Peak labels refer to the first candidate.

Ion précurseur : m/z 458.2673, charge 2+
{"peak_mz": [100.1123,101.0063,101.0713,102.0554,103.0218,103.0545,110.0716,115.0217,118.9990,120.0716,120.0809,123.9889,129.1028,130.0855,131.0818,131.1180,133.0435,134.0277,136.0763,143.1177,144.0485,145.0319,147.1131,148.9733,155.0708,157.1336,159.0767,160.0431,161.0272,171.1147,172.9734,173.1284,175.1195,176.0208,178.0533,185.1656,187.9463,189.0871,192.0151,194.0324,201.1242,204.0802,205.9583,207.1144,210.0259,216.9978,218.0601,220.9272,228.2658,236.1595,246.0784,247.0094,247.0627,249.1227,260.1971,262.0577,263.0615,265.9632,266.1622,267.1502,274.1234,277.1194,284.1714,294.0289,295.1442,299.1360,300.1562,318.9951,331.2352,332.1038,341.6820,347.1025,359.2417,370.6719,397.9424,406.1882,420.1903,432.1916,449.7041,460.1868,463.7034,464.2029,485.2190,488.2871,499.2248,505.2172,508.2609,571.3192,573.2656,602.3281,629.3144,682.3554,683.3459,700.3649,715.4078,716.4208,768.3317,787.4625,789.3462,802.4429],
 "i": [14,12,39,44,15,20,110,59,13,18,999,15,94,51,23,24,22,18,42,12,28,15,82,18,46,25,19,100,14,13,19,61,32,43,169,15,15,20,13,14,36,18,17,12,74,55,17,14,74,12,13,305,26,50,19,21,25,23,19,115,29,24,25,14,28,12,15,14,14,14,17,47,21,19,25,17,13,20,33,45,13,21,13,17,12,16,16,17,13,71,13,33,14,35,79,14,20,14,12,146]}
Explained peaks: 102.0554 -> imm(E) | 173.1284 -> a_2 | 175.1195 -> y_1 | 201.1242 -> b_2 | 359.2417 -> y_3 | 488.2871 -> y_4 | 602.3281 -> y_5 | 715.4078 -> y_6 | 802.4429 -> y_7
Shortlist:
1. ISLNEAIR 0.90
Elemental formula: C39H70N12O13
Precursor error: +1.7 ppm
Share of listed intensity explained: 12%
Bonds covered: 6 of 7
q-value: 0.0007
Precursor neutral mass: 914.520 Da
Order not fixed by the main ion series: A6-I7

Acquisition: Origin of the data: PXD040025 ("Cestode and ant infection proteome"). Organism: Temnothorax nylanderi. Peptides were generated by digestion with trypsin. How were the spectra acquired? On Q Exactive HF, using HCD.